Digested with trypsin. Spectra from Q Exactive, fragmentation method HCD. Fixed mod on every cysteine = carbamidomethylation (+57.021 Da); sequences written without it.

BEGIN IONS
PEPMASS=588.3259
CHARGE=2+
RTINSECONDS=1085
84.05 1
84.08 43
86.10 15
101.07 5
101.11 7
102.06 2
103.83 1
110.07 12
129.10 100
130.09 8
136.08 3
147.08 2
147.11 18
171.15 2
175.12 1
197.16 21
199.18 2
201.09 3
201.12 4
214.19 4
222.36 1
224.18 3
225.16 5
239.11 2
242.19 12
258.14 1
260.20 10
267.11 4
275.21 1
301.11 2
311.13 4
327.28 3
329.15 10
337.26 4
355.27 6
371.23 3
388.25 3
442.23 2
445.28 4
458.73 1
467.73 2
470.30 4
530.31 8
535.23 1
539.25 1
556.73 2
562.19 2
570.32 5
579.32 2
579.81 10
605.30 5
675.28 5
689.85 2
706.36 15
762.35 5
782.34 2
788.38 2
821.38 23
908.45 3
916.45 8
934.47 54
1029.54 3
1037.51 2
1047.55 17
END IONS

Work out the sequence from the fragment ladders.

Precursor: m/z 588.3259; charge: 2+; neutral mass: 1174.637 Da.

From the C-terminus, the y series, with water plus one proton (19.018) as its origin:
y1 147.11: +128.09 = K
y2 260.20: +113.09 = L/I
y3 388.25: +128.05 = Q
y4 445.28: +57.03 = G
y5 605.30: +160.02 = C(+57.02)
y6 706.36: +101.06 = T
y7 821.38: +115.02 = D
y8 934.47: +113.09 = L/I
y9 1047.55: +113.08 = L/I
Difference between MH+ and the last y ion: 128.09 = K

Take a proton (1.007) as the start and read the b series from the N-terminus:
b2 242.19: +241.18 = possibly K + L/I
b3 355.27: +113.08 = L/I
b4 470.30: +115.03 = D
b ion 916.45: +446.15 = a stretch that the mass alone does not identify
b ion 1029.54: +113.09 = L/I
From the last b ion to the whole peptide (MH+ - H2O): 128.09 = K

It matches KIIDTCGQIK, which is 1174.638 Da by calculation. The steps do not tell L from I, so the letters chosen there are not shown by the ladders.

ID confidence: almost certain, 99%
Peaks accounted for:
- Q-NH3 immonium, 84.05
- K-NH3 immonium, 84.08
- L/I immonium, 86.10
- Q immonium, 101.07
- a1, 101.11
- y1-H2O, 129.10
- y1-NH3, 130.09
- y1, 147.11
- a2, 214.19
- b2-H2O, 224.18
- b2-NH3, 225.16
- b2, 242.19
- y2, 260.20
- a3, 327.28
- b3-H2O, 337.26
- b3, 355.27
- y3-NH3, 371.23
- y3, 388.25
- y4, 445.28
- b8^2, 458.73
- y8^2, 467.73
- b4, 470.30
- parent-H2O^2, 579.32
- parent-NH3^2, 579.81
- y5, 605.30
- y6, 706.36
- y7, 821.38
- b8, 916.45
- y8, 934.47
- b9, 1029.54
- y9, 1047.55